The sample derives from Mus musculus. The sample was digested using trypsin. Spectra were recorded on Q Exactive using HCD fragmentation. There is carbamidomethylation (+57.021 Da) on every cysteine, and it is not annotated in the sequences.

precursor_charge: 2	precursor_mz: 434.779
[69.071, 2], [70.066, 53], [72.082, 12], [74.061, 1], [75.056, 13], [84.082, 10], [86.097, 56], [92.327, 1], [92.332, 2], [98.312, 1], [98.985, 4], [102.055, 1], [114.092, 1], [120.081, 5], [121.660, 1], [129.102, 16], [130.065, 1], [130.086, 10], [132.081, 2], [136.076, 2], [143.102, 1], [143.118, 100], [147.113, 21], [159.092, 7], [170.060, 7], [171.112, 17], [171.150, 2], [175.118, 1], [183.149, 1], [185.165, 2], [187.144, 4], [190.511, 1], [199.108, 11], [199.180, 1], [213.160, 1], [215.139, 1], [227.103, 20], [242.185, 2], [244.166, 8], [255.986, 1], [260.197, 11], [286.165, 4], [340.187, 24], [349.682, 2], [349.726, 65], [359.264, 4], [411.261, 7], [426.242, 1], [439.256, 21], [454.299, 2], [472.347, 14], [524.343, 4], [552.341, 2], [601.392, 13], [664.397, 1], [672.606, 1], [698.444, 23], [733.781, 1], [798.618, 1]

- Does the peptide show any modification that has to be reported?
  No, nothing to report.

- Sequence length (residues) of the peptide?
  A total of 8 residues.

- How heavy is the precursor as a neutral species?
  867.543 Da, where the mass equals 2 times (m/z − 1.00728).

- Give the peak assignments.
    70.066 P immonium
  72.082 V immonium
  84.082 K-NH3 immonium
  86.097 L/I immonium
  102.055 E immonium
  129.102 y1-H2O
  130.086 y1-NH3
  143.118 a2
  147.113 y1
  171.112 b2
  185.165 internal LV-CO
  199.108 internal PE-CO
  213.160 internal LV
  227.103 internal PE
  242.185 y2-H2O
  260.197 y2
  340.187 internal IPE
  349.726 y6²⁺
  359.264 y3
  439.256 internal PELV
  472.347 y4
  552.341 internal PELVL
  601.392 y5
  698.444 y6

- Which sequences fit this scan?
  GIPELVLK (near certain, 99%)

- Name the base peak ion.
  mz=143.118; ion=a2; description=the first 2 residues (GI), charge 1+, minus CO

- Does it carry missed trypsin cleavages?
  No missed sites.

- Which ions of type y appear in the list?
  y1, y2, y3, y4, y5 and y6.